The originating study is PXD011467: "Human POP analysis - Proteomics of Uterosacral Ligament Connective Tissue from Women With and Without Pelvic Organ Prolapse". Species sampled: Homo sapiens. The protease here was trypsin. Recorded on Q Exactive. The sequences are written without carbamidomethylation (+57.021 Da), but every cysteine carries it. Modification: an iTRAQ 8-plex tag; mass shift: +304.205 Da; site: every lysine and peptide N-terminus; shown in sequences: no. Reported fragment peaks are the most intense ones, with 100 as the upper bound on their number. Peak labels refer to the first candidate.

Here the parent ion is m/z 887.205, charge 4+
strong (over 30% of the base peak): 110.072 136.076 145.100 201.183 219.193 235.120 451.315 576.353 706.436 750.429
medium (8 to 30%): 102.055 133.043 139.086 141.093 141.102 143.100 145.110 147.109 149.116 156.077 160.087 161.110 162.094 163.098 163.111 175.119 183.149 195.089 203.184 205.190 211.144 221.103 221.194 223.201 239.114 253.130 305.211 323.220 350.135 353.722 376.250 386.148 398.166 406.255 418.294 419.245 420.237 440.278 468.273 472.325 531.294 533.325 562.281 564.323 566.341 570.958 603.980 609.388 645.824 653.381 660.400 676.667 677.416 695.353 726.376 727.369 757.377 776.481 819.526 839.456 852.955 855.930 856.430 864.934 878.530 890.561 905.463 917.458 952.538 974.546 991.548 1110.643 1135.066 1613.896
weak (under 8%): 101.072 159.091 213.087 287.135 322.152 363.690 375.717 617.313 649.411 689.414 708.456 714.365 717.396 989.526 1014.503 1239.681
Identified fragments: 451.315 -> y1+ +K; 566.341 -> y2+ +D; 726.376 -> y3+ +C; 363.690 -> y3++; 839.456 -> y4+ +L; 952.538 -> y5+ +I; 420.237 -> b1+ +D; 533.325 -> b2+ +I; 576.353 -> b4++ +WK; 660.400 -> b6++ +PA; 852.955 -> b9++ +PCQ; 989.526 -> b11++ +IC; 101.072 -> imm Q; 133.043 -> imm C(cam); 159.091 -> imm W; 305.211 -> intact tag
Ranking:
1. DIWKPAPCQICVCDNGAILCDK, 0.99
Modifications: only the fixed ones; Elemental formula: C132[13C]21H249N40[15N]3O44S4; Theoretical neutral mass: 3544.8067 Da; Share of listed intensity explained: 19%; Bond coverage: 11 of 21; Protein match: Collagen alpha-2(V) chain (COL5A2, P05997); Location: 52-73; Taxon: Homo sapiens; Observed mass: 3544.791 Da; Order not fixed by the main ion series: W3-K4, P5-A6, P7-Q9, I10-C11, V12-A17